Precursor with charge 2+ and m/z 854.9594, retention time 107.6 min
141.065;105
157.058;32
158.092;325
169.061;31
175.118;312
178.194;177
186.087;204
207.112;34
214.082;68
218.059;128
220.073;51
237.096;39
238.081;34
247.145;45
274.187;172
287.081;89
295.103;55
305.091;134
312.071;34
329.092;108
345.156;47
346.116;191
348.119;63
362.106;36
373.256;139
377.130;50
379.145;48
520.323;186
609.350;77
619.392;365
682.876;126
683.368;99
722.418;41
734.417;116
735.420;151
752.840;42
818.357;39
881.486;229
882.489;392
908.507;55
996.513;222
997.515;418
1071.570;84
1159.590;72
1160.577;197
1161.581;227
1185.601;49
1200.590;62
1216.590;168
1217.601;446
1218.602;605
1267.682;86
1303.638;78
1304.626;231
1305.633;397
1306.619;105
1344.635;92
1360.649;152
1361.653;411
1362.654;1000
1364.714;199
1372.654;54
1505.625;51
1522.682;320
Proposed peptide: GSSLPPVYWLPSIHR
Assignment confidence: very likely, 90%
Chemical formula: C81H121N21O20; Monoisotopic mass: 1707.9097 Da; Mass error: -3.2 ppm; Protein match: DENN domain-containing protein 11 (DENND11, A4D1U4); Protein's organism: Homo sapiens; Neutral mass: 1707.904 Da
Fragment annotation:
175.118,y1
609.350,y5
908.507,y7
1071.570,y8
1267.682,y10
682.876,y11^2+
158.092,y1-NH3
214.082,b3-H2O
Looks chimeric with: NAC[Carbamidomethyl]GSGYDFDVFVVR, charge 2, m/z 853.38; its peaks: b2 186.087, y2 274.187, b3 346.116, y3 373.256, y4 520.323, y5 619.392, y6 734.417, y7 881.486, y8 996.513, y10 1216.590, y12 1360.649

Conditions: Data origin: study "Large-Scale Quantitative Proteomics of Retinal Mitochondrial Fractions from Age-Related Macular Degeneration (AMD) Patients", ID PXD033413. The sample was taken from Homo sapiens. The protease here was trypsin. Instrument for these spectra: Orbitrap Fusion Lumos.